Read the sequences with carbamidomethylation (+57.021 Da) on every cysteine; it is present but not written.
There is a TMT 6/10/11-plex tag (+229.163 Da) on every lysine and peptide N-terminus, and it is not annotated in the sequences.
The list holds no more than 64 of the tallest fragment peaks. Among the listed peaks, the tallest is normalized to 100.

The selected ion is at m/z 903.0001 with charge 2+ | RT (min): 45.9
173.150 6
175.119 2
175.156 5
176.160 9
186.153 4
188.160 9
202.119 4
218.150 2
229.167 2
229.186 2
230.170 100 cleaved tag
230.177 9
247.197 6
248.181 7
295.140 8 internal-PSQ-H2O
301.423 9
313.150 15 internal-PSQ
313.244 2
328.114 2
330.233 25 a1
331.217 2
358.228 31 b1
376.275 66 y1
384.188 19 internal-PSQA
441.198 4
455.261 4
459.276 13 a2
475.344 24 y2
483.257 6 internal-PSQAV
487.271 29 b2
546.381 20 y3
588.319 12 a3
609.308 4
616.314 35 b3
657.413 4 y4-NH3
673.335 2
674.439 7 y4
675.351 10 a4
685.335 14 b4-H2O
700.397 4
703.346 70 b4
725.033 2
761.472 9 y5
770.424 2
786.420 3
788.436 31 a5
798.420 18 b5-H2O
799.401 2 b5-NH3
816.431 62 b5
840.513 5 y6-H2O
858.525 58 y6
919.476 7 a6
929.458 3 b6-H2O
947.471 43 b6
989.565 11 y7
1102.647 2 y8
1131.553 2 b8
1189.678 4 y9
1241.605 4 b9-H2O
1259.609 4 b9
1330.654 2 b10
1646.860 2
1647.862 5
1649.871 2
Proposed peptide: QEESLMPSQAVK - near certain
Modified residues: only the fixed ones; Chemical formula: C72[13C]8H135N17[15N]2O25S; Calculated monoisotopic mass: 1803.9806 Da; Mass error: +2.8 ppm; Matched intensity: 87%; Cleavages seen: 11 of 11; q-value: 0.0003; Order taken from the database: none

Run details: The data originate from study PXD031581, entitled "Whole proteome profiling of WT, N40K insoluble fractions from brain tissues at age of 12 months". Sampled organism(s): Mus musculus. Sample details: run type: fraction series; material: hippocampus; time: 12 months of age; extract: RIPA-insoluble fraction (8 M urea, 2% SDS); tmt mix: wild type and N40K transgenic; fraction: 34. The peptides result from digestion with trypsin. How were the spectra acquired? On Q Exactive HF, using HCD.